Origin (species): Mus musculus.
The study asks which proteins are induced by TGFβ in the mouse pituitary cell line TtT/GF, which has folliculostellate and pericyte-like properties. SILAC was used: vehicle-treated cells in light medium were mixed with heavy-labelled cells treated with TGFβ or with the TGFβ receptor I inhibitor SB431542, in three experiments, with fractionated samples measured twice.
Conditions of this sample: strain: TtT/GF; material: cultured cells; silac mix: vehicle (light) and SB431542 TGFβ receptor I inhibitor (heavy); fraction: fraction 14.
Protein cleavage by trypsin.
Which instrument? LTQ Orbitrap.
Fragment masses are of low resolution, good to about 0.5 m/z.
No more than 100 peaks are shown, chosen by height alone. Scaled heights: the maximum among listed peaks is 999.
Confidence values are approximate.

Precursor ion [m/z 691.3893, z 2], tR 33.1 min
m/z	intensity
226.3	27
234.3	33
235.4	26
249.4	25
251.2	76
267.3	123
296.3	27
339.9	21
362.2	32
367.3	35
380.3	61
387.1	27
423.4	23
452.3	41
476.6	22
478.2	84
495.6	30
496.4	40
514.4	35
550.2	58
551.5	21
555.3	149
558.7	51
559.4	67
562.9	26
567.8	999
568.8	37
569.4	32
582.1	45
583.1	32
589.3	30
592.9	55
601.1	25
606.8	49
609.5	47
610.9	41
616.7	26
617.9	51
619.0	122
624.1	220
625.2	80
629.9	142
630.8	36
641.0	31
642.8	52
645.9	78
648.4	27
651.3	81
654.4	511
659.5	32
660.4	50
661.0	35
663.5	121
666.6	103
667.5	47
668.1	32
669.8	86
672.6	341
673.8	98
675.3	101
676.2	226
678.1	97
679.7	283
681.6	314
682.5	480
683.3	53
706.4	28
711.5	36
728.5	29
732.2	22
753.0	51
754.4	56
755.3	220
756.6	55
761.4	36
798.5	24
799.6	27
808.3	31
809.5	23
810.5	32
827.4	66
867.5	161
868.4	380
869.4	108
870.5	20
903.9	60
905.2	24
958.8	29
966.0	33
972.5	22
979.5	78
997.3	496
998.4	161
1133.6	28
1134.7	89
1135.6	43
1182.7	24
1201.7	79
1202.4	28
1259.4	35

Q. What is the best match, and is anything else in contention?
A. K[Label:13C(6)]LHELTVMQDR[Label:13C(6)]
Estimated confidence: 99%
Other possibilities: n/a

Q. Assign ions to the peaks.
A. 296.3 y2 | 367.3 b3-H2O | 496.4 b4-H2O | 514.4 b4 | 555.3 y4 | 567.8 y9²⁺ | 654.4 y5 | 682.5 parent-H2O²⁺ | 711.5 b6-NH3 | 728.5 b6 | 755.3 y6 | 810.5 b7-NH3 | 827.4 b7 | 868.4 y7 | 869.4 y7 isotope | 979.5 y8-H2O | 997.3 y8 | 998.4 y8 isotope | 1134.7 y9 | 1135.6 y9 isotope | 1201.7 b10

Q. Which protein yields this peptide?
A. Kinesin-1 heavy chain (Kif5b, Q61768), residues 764 to 774.

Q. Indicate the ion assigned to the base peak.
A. mz=567.8; ion=y9²⁺; description=the last 9 residues (HELTVMQDR), charge 2+

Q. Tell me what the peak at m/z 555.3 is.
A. That's y4 at m/z 555.3, in other words the last 4 residues (MQDR), charge 1+.

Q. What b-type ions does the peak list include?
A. b4, b6, b7 and b10.